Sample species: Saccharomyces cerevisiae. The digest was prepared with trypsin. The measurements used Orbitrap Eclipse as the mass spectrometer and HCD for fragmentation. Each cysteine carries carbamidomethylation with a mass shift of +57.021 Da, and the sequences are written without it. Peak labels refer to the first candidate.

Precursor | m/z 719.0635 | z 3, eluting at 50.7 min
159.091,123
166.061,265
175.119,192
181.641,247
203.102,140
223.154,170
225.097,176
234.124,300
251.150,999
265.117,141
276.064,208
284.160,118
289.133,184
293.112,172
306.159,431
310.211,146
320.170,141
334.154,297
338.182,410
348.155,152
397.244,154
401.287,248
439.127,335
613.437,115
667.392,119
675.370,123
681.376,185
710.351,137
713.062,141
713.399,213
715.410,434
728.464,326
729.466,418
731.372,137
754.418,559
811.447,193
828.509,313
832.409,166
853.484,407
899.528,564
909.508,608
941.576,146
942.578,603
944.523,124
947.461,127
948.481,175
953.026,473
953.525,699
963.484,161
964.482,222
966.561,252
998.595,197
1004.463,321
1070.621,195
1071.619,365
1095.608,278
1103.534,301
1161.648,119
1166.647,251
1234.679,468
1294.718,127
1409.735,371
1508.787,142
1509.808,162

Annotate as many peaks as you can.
[(175.119, "y1 +R"), (401.287, "y3 +LI"), (667.392, "y5 +HE"), (754.418, "y6 +S"), (853.484, "y7 +V"), (966.561, "y8 +L"), (1095.608, "y9 +E"), (1166.647, "y10 +A"), (1294.718, "y11 +Q"), (1409.735, "y12 +D"), (1508.787, "y13 +V"), (811.447, "y14++ +L"), (909.508, "y16++ +PV"), (953.026, "y17++ +S"), (251.150, "b2 +IH"), (338.182, "b3 +S"), (320.170, "b3-H2O"), (223.154, "a2"), (713.062, "parent-H2O+++"), (713.399, "parent-NH3+++"), (284.160, "int. SPV"), (310.211, "int. PVL"), (397.244, "int. SPVL"), (953.525, "y17++ M+1")]

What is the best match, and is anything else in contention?
  IHSPVLVDQAELVSHELIR (99%)
Likely also present: TTYENVDLVLIR, 2+, precursor 718.39. Ions: b2 203.102, y5 613.437, y6 728.464, y8 941.576, y9 1070.621